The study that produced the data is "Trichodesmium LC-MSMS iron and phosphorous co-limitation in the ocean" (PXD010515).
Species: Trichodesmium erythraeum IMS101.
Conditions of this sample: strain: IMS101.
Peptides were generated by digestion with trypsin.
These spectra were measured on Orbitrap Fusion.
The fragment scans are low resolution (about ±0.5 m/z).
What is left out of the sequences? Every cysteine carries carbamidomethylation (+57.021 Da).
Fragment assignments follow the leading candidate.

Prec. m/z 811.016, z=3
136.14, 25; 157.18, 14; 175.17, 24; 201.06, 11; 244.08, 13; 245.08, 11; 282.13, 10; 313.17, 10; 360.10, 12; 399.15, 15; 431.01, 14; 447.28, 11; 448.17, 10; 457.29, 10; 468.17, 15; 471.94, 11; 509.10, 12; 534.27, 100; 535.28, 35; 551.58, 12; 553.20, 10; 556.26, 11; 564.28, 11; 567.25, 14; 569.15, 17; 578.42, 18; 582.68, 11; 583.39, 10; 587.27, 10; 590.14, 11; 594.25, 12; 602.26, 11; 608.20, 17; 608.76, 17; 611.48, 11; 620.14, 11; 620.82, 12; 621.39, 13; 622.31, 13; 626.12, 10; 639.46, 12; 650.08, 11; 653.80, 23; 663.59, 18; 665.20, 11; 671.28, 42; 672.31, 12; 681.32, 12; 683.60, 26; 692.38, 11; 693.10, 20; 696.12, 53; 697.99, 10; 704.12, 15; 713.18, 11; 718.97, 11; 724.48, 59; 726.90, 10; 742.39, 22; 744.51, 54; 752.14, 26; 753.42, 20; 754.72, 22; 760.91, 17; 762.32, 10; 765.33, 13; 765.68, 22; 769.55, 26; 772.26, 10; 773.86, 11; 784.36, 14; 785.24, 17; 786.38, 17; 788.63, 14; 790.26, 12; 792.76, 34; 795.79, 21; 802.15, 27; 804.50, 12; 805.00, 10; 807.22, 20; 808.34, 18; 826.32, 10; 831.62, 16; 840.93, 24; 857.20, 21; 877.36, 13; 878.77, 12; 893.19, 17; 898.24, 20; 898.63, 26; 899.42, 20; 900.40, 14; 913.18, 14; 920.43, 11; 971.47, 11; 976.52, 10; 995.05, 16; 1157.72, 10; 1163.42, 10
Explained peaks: 175.17 [y1]; 534.27 [y4]; 671.28 [y5]; 784.36 [y6]; 898.63 [y7]; 244.08 [b2]; 569.15 [b5]; 826.32 [b7]; 136.14 [imm(Y)]; 535.28 [y4 isotope]; 672.31 [y5 isotope]
Ranked matches:
1. ENTSHAWYNEGDENIHPFDR	0.90
Mods: none
Chemical formula: C105H143N31O37
Monoisotopic mass: 2430.0261 Da
Bond coverage: 8 of 19
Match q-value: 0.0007
Source protein: Hydrogen:quinone oxidoreductase (Tery_3368, Q10Z54)
Precursor neutral mass: 2430.026 Da
Order taken from the database: E1-N2, T3-H5, A6-W7, Y8-E13, P17-D19